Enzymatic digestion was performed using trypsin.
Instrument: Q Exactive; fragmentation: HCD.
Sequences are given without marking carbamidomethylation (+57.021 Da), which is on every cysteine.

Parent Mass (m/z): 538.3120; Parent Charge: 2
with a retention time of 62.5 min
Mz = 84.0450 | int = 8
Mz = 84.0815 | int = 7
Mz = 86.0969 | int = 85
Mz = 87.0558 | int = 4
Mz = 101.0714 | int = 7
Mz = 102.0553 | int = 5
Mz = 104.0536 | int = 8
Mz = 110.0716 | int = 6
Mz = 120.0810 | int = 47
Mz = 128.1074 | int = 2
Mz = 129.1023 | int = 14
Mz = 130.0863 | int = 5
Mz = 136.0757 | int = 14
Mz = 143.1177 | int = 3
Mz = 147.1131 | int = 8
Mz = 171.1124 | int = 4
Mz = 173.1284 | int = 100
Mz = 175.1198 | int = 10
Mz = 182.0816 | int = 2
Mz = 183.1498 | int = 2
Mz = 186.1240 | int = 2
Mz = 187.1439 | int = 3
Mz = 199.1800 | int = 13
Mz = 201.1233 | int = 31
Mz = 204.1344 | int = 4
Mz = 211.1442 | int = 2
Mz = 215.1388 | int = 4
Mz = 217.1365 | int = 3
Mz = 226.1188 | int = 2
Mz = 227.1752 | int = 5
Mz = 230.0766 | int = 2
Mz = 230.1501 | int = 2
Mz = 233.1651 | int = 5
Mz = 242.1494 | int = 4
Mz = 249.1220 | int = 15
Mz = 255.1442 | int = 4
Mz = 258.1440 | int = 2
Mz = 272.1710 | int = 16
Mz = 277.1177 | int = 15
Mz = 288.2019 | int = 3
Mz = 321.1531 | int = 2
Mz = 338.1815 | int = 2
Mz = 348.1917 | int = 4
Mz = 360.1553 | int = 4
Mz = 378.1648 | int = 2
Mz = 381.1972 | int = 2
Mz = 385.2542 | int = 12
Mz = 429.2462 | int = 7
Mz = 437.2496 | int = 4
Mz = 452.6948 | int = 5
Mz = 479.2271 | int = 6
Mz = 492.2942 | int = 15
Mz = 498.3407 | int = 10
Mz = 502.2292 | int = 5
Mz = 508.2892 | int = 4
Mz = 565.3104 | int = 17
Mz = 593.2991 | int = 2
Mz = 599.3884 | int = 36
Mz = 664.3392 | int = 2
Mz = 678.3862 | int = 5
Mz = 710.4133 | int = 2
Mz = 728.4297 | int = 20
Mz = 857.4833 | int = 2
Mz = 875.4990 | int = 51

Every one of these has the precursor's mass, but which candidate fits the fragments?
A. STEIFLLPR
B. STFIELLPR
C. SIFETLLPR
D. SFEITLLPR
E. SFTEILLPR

Answer: C
Series b and y, matched ions: 4 for A, 4 for B, 9 for C, 5 for D and 4 for E.

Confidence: almost certain
Peaks accounted for: 84.0450 -> immonium E-H2O; 86.0969 -> immonium L/I; 102.0553 -> immonium E; 120.0810 -> immonium F; 173.1284 -> a2; 175.1198 -> y1; 183.1498 -> int LP-CO; 187.1439 -> int TL-CO; 199.1800 -> int LL-CO; 201.1233 -> b2; 211.1442 -> int LP; 215.1388 -> int TL; 227.1752 -> int LL; 249.1220 -> int FE-CO; 255.1442 -> y2-NH3; 272.1710 -> y2; 277.1177 -> int FE; 348.1917 -> b3; 360.1553 -> int FET-H2O; 378.1648 -> int FET; 385.2542 -> y3; 429.2462 -> y7-H2O++; 498.3407 -> y4; 599.3884 -> y5; 710.4133 -> y6-H2O; 728.4297 -> y6; 857.4833 -> y7-H2O; 875.4990 -> y7